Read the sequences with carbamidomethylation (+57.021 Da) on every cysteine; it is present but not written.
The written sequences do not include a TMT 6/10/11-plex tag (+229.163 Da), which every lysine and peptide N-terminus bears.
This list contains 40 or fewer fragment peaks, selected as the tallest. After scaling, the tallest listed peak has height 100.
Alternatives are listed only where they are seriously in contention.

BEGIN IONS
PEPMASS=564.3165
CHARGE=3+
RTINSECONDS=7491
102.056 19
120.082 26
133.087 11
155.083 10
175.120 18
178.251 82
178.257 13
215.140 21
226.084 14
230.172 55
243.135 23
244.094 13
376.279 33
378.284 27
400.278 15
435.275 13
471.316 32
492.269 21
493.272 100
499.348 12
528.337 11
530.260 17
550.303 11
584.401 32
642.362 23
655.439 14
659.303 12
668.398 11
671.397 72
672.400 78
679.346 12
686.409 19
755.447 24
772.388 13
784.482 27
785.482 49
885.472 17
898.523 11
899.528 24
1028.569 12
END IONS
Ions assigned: {"immonium E": 102.06, "immonium F": 120.08, "y1": 175.12, "intact tag": 230.17, "y3": 435.28, "b3": 471.32, "y4": 550.30, "b4": 584.40, "b5": 655.44, "y5": 679.35, "b6": 784.48}
Candidate sequences:
- AGLLAEEVEDFLR - 0.99
Mods: only the fixed ones; Elemental formula: C73[13C]4H124N17[15N]O24; Cleavages seen: 8 of 12; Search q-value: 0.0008; Order not shown by the fragments: A1-L3, E7-V8, F11-L12

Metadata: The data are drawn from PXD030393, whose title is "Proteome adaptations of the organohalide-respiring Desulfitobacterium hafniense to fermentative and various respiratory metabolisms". Taxonomy: Desulfitobacterium hafniense DCB-2. The sample: strain: DCB-2; material: cells; extract: OFF-Gel peptide fraction; fraction: 01. Protease: trypsin. The instrument was Orbitrap Fusion Lumos, and the fragmentation method was HCD.